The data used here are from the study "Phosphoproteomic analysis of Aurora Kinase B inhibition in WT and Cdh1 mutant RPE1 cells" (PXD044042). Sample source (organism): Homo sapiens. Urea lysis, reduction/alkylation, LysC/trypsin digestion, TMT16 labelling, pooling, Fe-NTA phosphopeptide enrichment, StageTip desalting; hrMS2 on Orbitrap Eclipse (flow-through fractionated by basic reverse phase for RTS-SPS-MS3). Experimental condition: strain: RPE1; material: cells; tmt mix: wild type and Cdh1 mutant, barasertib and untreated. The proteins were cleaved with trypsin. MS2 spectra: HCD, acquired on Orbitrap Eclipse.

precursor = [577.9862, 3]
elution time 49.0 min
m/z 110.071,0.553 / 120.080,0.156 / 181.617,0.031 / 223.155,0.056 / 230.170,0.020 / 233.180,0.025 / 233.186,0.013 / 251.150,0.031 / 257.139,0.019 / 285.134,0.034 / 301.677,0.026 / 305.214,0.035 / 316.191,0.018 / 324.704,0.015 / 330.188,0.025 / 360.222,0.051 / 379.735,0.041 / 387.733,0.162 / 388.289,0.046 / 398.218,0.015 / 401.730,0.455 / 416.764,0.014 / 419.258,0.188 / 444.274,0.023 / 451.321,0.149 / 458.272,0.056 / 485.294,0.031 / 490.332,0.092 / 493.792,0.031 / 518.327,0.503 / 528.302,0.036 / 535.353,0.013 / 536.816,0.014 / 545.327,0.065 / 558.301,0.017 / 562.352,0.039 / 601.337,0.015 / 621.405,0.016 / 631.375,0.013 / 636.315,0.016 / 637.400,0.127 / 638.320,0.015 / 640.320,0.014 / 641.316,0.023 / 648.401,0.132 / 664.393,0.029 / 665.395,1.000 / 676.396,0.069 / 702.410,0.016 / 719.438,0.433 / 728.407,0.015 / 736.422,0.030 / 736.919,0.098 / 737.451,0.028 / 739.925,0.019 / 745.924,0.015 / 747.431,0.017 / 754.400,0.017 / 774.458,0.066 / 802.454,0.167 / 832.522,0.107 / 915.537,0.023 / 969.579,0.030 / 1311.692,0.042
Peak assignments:
| m/z | ion |
|---|---|
| 110.071 | immonium H |
| 120.080 | immonium F |
| 223.155 | int. HI-CO |
| 251.150 | int. HI |
| 257.139 | int. FH-CO |
| 285.134 | int. FH |
| 305.214 | tag ion |
| 324.704 | y3-H3PO4++ |
| 360.222 | y4-H3PO4++ |
| 398.218 | int. FHI |
| 401.730 | b4++ |
| 416.764 | y5-H3PO4++ |
| 419.258 | b1 |
| 451.321 | y1 |
| 458.272 | b5++ |
| 485.294 | y6-H3PO4++ |
| 490.332 | a2 |
| 493.792 | b6++ |
| 518.327 | b2 |
| 528.302 | b7-H3PO4++ |
| 545.327 | precursor-H3PO4+++ |
| 562.352 | y2-NH3 |
| 637.400 | a3 |
| 641.316 | b8++ |
| 648.401 | y3-H3PO4 |
| 665.395 | b3 |
| 719.438 | y4-H3PO4 |
| 774.458 | a4 |
| 802.454 | b4 |
| 832.522 | y5-H3PO4 |
| 915.537 | b5 |
| 969.579 | y6-H3PO4 |
Top candidate: [+304.2071]-NVFHIAS[+79.9663]QK[+304.2071]
Match confidence: 99%
PTMs: a TMTpro tag on the N-terminus, phosphorylation on S7 and a TMTpro tag on K9; Error: +0.1 ppm; Intensity explained: 83%; Bonds covered: 7 of 8; Organism: Homo sapiens; Neutral mass: 1730.937 Da; Stretches of unproven order: S7-Q8